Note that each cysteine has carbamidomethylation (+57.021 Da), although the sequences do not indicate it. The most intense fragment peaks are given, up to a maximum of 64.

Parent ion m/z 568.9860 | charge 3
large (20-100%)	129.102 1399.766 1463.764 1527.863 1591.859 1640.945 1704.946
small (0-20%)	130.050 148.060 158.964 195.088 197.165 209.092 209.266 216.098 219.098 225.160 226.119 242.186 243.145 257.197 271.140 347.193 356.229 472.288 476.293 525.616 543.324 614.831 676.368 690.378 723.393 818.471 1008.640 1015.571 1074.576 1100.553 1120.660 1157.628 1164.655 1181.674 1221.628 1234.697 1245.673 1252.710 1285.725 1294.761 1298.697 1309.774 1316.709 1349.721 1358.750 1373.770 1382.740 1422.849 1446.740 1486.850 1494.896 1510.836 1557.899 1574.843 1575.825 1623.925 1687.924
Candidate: IKNKM[Oxidation]QQKSQKKAE (very high, 99%)
PTMs: oxidation on M5
Calculated mass: 1703.9352 Da
Mass error: +0.5 ppm
Cleavages seen: 9 of 13
Protein: Calcyclin-binding protein (CACYBP, Q9HB71)
Observed mass: 1703.936 Da
Order not shown by the fragments: M5-Q7, S9-K11
Fragment ions: 130.05 y1-H2O, 148.06 y1, 219.10 y2, 225.16 b2-NH3, 242.19 b2, 347.19 y3, 356.23 b3, 472.29 internal-KSQK, 690.38 y6, 818.47 y7, 1015.57 b8, 1157.63 y10-CH4SO, 1221.63 y10, 1285.73 y11-CH4SO, 1294.76 b11-CH4SO, 1349.72 y11, 1358.75 b11, 1399.77 y12-CH4SO, 1422.85 b12-CH4SO, 1446.74 y12-NH3, 1463.76 y12, 1486.85 b12, 1527.86 y13-CH4SO, 1557.90 b13, 1574.84 y13-NH3, 1591.86 y13, 1704.95 p

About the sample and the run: The sample material stems from Homo sapiens. The study maps phosphorylation sites on recombinant human Sgk3 kinase purified from two expression hosts, insect Sf9 cells and human HEK 293T cells, to check stimulation loop, turn motif and hydrophobic motif phosphorylation. Each purified protein was digested with GluC and analysed by LC-MS/MS. Conditions of this sample: strain: HEK 293T cells (expression host); material: purified recombinant Sgk3 protein; extract: GluC digest. Digestion of the proteins employed Glu-C. The data come from Q Exactive. Fragments with a clear isotope pattern were recalculated as singly charged ions.